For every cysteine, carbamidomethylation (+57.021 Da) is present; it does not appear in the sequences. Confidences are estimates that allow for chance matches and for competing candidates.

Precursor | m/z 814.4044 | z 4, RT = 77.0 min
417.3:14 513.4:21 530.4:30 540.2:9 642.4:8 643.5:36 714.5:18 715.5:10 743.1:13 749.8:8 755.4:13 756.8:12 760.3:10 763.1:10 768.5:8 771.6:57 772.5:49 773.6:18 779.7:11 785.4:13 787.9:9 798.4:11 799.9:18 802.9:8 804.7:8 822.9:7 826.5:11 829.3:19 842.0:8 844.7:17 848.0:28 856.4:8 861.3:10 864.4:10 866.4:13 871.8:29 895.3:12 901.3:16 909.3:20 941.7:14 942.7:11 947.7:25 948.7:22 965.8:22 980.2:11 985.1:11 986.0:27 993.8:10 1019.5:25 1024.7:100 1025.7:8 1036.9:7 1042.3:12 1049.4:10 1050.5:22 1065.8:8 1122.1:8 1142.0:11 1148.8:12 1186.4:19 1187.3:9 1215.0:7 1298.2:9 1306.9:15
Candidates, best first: no reliable match

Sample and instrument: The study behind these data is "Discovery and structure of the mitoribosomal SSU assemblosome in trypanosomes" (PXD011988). Organism: Trypanosoma brucei brucei TREU927. Experimental condition: strain: TREU927; material: affinity-purified mitoribosomal small subunit assembly intermediate. Proteins were proteolysed with trypsin. The data come from LTQ Orbitrap Elite. Fragment m/z values are accurate only to about 0.5.